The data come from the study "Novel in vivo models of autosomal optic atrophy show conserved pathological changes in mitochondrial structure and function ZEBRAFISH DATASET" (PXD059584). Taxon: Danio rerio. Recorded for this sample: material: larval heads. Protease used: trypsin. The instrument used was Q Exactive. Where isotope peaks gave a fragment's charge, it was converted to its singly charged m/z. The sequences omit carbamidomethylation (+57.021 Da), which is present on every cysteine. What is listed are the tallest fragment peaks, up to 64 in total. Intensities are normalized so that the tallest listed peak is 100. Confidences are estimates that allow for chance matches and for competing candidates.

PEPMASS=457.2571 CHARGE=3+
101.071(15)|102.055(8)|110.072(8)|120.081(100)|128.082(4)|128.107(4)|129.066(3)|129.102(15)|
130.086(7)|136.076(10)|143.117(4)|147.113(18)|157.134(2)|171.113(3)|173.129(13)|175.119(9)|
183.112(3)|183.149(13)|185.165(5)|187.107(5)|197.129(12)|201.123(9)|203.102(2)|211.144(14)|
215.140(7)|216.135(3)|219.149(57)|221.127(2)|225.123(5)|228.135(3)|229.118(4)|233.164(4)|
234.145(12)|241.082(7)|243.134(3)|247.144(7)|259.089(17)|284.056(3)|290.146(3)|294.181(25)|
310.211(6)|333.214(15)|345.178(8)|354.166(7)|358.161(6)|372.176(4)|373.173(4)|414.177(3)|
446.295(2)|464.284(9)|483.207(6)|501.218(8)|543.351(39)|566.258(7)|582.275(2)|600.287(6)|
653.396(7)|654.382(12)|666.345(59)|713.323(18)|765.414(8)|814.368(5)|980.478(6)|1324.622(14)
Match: ELEEVVQPIVSK
Certainty: high
Modified residues: none
Precursor error: -0.4 ppm
Matched intensity: 30%
Bond coverage: 9 of 11
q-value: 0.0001
From protein: Endoplasmic reticulum chaperone BIP (hspa5, Q7SZD3)
Organism: Danio rerio
Measured neutral mass: 1368.749 Da
Order taken from the database: E1-L2, V6-Q7
Annotated peaks: 101.07 Q immonium | 102.06 a(1)+ | 129.10 y(1)-H2O+ | 130.09 y(1)-NH3+ | 147.11 y(1)+ | 215.14 a(2)+ | 216.14 y(2)-H2O+ | 225.12 b(2)-H2O+ | 234.15 y(2)+ | 243.13 b(2)+ | 310.21 internal PIV | 333.21 y(3)+ | 354.17 b(3)-H2O+ | 358.16 internal EEV | 372.18 b(3)+ | 446.30 y(4)+ | 483.21 b(4)-H2O+ | 501.22 b(4)+ | 543.35 y(5)+ | 582.28 b(5)-H2O+ | 600.29 b(5)+ | 653.40 y(6)-H2O+ | 654.38 y(6)-NH3+